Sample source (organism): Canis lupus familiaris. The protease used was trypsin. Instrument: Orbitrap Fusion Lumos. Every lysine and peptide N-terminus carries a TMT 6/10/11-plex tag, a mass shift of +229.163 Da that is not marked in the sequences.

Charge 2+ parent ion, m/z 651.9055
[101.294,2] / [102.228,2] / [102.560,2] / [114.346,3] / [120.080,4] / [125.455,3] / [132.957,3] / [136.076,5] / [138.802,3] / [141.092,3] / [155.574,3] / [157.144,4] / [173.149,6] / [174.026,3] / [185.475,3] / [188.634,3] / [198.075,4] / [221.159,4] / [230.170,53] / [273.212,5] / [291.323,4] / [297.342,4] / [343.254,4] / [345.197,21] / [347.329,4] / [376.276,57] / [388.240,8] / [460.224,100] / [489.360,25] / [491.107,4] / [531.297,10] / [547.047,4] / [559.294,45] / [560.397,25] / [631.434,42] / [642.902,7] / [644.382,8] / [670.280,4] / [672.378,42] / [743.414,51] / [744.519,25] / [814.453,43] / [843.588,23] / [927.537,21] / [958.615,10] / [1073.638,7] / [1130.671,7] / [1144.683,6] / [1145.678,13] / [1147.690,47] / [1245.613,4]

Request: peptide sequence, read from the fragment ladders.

Precursor m/z = 651.9055, charge = 2+, neutral mass = 1301.796 Da.

With water plus a proton (19.018) as the starting point, the y ladder from the C-terminus reads:
y1 376.276: +357.258 = K(+229.16)
y2 489.360: +113.084 = L/I
y3 560.397: +71.037 = A
y4 631.434: +71.037 = A
y5 744.519: +113.085 = L/I
y6 843.588: +99.069 = V
y7 958.615: +115.027 = D
From the end of the y ladder to the whole peptide (MH+): 344.19 = D with the terminal +229.16

The b ladder begins at 1.007 (a proton) and is read from the N-terminus:
b1 345.197: +344.190 = D with the terminal +229.16
b2 460.224: +115.027 = D
b3 559.294: +99.070 = V
b4 672.378: +113.084 = L/I
b5 743.414: +71.036 = A
b6 814.453: +71.039 = A
b7 927.537: +113.084 = L/I
The gap from the last b ion to the whole peptide (MH+, less water) is 357.26, which corresponds to K(+229.16)

The matching sequence is DDVIAALK, which has a calculated mass of 1301.796 Da. Note that the steps do not separate L from I.

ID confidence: 0.99
Interpreted peaks:
230.170  intact tag
345.197  b1
376.276  y1
460.224  b2
489.360  y2
531.297  a3
559.294  b3
560.397  y3
631.434  y4
642.902  p-H2O²⁺
644.382  a4
672.378  b4
743.414  b5
744.519  y5
814.453  b6
843.588  y6
927.537  b7
958.615  y7